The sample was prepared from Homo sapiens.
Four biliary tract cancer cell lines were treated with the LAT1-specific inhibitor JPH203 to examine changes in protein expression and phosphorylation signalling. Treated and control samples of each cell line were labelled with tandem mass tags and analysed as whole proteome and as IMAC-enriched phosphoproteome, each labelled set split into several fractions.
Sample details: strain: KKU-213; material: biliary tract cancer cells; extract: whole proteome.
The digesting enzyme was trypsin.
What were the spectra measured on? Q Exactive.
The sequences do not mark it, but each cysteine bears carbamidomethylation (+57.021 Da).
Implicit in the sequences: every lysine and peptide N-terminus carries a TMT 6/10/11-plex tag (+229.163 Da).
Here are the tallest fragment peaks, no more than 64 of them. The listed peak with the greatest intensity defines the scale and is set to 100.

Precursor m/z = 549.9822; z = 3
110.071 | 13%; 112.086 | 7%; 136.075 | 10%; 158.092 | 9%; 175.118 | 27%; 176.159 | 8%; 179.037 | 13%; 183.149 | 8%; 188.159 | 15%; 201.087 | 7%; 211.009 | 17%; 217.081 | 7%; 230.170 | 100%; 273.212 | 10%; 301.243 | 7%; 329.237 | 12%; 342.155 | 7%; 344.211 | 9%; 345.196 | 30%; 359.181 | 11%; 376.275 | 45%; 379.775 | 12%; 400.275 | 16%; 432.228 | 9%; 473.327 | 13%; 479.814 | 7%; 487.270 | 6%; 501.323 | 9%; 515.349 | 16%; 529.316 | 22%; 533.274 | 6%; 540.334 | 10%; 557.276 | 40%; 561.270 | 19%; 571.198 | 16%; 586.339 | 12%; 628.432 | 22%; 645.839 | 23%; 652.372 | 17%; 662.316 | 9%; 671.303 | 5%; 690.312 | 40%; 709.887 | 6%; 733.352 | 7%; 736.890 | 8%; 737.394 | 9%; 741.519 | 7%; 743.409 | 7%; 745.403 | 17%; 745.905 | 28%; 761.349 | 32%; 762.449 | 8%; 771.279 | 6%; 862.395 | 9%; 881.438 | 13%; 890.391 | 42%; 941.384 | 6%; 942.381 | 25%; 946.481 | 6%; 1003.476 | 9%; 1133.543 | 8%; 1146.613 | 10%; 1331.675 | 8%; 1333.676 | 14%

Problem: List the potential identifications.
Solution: DSEEAEIIRK, probability 99%

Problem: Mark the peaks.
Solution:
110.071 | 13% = none; 112.086 | 7% = Imm-R-NH3; 136.075 | 10% = none; 158.092 | 9% = none; 175.118 | 27% = none; 176.159 | 8% = none; 179.037 | 13% = none; 183.149 | 8% = none; 188.159 | 15% = none; 201.087 | 7% = none; 211.009 | 17% = none; 217.081 | 7% = none; 230.170 | 100% = intact tag; 273.212 | 10% = none; 301.243 | 7% = none; 329.237 | 12% = none; 342.155 | 7% = none; 344.211 | 9% = none; 345.196 | 30% = b1; 359.181 | 11% = none; 376.275 | 45% = y1; 379.775 | 12% = y4^2+; 400.275 | 16% = none; 432.228 | 9% = b2; 473.327 | 13% = none; 479.814 | 7% = y6^2+; 487.270 | 6% = none; 501.323 | 9% = none; 515.349 | 16% = y2-NH3; 529.316 | 22% = none; 533.274 | 6% = a3; 540.334 | 10% = none; 557.276 | 40% = none; 561.270 | 19% = b3; 571.198 | 16% = none; 586.339 | 12% = none; 628.432 | 22% = y3-NH3; 645.839 | 23% = none; 652.372 | 17% = y9^2+; 662.316 | 9% = a4; 671.303 | 5% = none; 690.312 | 40% = b4; 709.887 | 6% = none; 733.352 | 7% = a5; 736.890 | 8% = none; 737.394 | 9% = none; 741.519 | 7% = y4-NH3; 743.409 | 7% = none; 745.403 | 17% = none; 745.905 | 28% = none; 761.349 | 32% = b5; 762.449 | 8% = none; 771.279 | 6% = none; 862.395 | 9% = a6; 881.438 | 13% = none; 890.391 | 42% = b6; 941.384 | 6% = none; 942.381 | 25% = none; 946.481 | 6% = none; 1003.476 | 9% = b7; 1133.543 | 8% = none; 1146.613 | 10% = none; 1331.675 | 8% = none; 1333.676 | 14% = none

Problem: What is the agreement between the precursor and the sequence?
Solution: Using the theoretical m/z of 549.9821, one obtains an error of +0.2 ppm.

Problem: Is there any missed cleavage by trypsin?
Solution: 1 altogether: after R9.

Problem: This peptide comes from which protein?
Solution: Poly [ADP-ribose] polymerase 1 (PARP1, P09874), residues 807 to 816.